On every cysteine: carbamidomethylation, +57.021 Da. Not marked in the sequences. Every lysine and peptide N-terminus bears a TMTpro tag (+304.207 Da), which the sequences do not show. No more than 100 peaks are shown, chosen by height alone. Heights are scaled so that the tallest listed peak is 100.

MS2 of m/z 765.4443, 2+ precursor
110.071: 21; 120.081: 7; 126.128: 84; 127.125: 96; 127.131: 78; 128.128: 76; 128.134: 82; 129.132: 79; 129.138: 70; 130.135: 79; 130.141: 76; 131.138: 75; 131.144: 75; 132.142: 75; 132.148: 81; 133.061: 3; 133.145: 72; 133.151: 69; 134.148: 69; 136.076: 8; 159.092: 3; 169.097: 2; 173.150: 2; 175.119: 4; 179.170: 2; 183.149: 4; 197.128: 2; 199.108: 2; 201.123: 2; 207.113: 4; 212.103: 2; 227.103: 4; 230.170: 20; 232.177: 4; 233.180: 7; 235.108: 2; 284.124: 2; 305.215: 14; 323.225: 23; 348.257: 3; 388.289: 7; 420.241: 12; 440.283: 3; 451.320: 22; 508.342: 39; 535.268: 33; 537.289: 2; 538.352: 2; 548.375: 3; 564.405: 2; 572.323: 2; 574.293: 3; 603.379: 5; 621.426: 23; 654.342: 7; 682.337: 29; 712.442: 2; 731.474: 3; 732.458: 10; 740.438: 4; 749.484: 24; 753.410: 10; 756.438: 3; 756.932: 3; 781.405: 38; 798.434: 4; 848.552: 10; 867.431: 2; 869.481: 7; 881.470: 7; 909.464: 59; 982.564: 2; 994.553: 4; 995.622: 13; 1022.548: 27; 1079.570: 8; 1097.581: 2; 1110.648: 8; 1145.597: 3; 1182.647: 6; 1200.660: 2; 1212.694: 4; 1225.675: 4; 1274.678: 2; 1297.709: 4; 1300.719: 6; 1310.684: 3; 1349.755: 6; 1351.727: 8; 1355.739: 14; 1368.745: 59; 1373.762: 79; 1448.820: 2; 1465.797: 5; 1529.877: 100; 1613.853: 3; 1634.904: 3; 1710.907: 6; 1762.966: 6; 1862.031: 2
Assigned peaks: y1 +K = 451.320; y2 +G = 508.342; y3 +I = 621.426; y4 +Q = 749.484; y5 +V = 848.552; y6 +F = 995.622; y7 +D = 1110.648; b1 +D = 420.241; b2 +D = 535.268; b3 +F = 682.337; b4 +V = 781.405; b5 +Q = 909.464; b6 +I = 1022.548; b7 +G = 1079.570; y4-H2O = 731.474; y4-NH3 = 732.458; a3 = 654.342; a4 = 753.410; a5 = 881.470; a6 = 994.553; precursor-H2O++ = 756.438; precursor-NH3++ = 756.932; precursor = 1529.877; imm F = 120.081; cleaved tag = 305.215; tag reporter = 126.128; tag reporter = 127.125; tag reporter = 127.131; tag reporter = 128.128; tag reporter = 128.134; tag reporter = 129.132; tag reporter = 129.138; tag reporter = 130.135; tag reporter = 130.141; tag reporter = 131.138; tag reporter = 131.144; tag reporter = 132.142; tag reporter = 132.148; tag reporter = 133.145; tag reporter = 133.151; tag reporter = 134.148
Top candidate: DDFVQIGK
ID confidence: 0.99
Error: -0.4 ppm
Explained intensity: 81%
Bond coverage: 7 of 7
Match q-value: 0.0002
Neutral mass: 1528.874 Da
Residues the ladder does not order: none

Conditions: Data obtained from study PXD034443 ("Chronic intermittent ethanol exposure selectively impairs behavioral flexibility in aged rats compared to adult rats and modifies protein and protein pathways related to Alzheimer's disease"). Organism of origin: Rattus norvegicus. Conditions of this sample: material: hippocampus; time: young adult (8 weeks old at start); tmt mix: ethanol gavage and water gavage rats; fraction: 1. Proteins were cut into peptides with trypsin. Instrument = Q Exactive HF.